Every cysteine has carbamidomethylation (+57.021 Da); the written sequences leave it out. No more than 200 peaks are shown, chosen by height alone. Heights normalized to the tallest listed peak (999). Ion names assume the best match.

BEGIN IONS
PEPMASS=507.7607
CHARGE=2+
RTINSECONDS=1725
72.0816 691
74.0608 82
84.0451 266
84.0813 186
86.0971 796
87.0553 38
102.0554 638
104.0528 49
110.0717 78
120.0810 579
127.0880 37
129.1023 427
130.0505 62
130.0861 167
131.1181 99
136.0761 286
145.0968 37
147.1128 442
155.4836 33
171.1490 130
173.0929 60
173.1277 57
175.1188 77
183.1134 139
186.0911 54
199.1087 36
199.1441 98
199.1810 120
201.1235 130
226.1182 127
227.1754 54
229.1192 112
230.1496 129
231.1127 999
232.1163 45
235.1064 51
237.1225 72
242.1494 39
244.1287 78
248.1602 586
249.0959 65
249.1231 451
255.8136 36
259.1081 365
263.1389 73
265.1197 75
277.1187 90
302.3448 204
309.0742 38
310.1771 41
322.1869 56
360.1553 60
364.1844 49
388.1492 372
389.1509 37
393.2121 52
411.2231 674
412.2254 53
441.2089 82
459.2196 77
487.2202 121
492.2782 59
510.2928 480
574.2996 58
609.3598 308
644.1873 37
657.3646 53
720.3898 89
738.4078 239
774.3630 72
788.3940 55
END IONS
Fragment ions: 147.1128 (y1 +K); 248.1602 (y2 +T); 411.2231 (y3 +Y); 510.2928 (y4 +V); 609.3598 (y5 +V); 738.4078 (y6 +E); 277.1187 (b2 +EF); 129.1023 (y1-H2O); 130.0861 (y1-NH3); 230.1496 (y2-H2O); 393.2121 (y3-H2O); 492.2782 (y4-H2O); 720.3898 (y6-H2O); 259.1081 (b2-H2O); 388.1492 (b3-H2O); 487.2202 (b4-H2O); 102.0554 (a1); 249.1231 (a2); 171.1490 (internal-VV-CO); 199.1441 (internal-VV); 201.1235 (internal-EV-CO); 229.1192 (internal-EV); 237.1225 (internal-YT-CO); 263.1389 (internal-VY); 265.1197 (internal-YT); 364.1844 (internal-VYT); 72.0816 (imm(V)); 74.0608 (imm(T)); 84.0451 (imm(E-H2O)); 84.0813 (imm(K-NH3)); 120.0810 (imm(F)); 136.0761 (imm(Y)); 389.1509 (b3-H2O 13C); 412.2254 (y3 13C)
Proposed peptide: EFEVVYTK (very high, 99%)
PTMs: none
Chemical formula: C48H71N9O15
Precursor error: -0.1 ppm
Matched intensity: 68%
Protein: LSU ribosomal protein L5P/L11 (QR46_1042, A0A132NXX4)
Residues: 166-173
Organism: Giardia duodenalis
Observed mass: 1013.507 Da
Order not fixed by the main ion series: E1-F2

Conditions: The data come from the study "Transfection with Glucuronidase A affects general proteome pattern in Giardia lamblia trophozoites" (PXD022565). Organism: Giardia duodenalis assemblage B. The sample: strain: WBC6; material: trophozoites; genotype: wild type (untransfected); medium: modified TYI-S-33. Digested with trypsin. Instrument: Q Exactive HF, HCD.